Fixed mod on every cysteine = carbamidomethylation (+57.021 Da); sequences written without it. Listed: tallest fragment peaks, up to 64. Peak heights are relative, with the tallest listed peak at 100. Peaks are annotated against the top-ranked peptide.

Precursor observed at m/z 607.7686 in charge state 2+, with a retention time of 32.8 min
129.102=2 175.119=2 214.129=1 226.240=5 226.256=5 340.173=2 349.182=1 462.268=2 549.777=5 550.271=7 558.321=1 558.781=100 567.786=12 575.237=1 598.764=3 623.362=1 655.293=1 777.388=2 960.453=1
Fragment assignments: 558.781 -> p-H3PO4 2+, 598.764 -> p-H2O 2+, 777.388 -> y6, 175.119 -> y1, 340.173 -> b4-H3PO4, 462.268 -> y4, 655.293 -> b6-H3PO4, 960.453 -> y9-H3PO4, 349.182 -> y3, 214.129 -> b2
Proposed sequence: RGGS[Phospho]WELSSR
Assignment confidence: near certain
Competing matches: -
Modifications: phosphorylation on S4; Theoretical neutral mass: 1213.5241 Da; Precursor error: -1.2 ppm; Matched intensity: 75%; Backbone bonds with an ion: 5 of 9; Neutral mass: 1213.523 Da; Order not fixed by the main ion series: R1-G2, G3-S4, W5-E6

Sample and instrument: Derived from Arabidopsis thaliana. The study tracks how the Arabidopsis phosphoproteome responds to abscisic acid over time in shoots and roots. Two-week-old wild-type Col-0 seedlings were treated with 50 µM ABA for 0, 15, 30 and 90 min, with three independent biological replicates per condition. The sample: strain: Col-0; genotype: wild type; material: root; treatment: abscisic acid (ABA); dose: 50 µM; time: 0 min; extract: phosphopeptide enrichment (HAMMOC). Proteins were subjected to digestion with trypsin. Spectra were acquired by HCD fragmentation; the instrument was Q Exactive.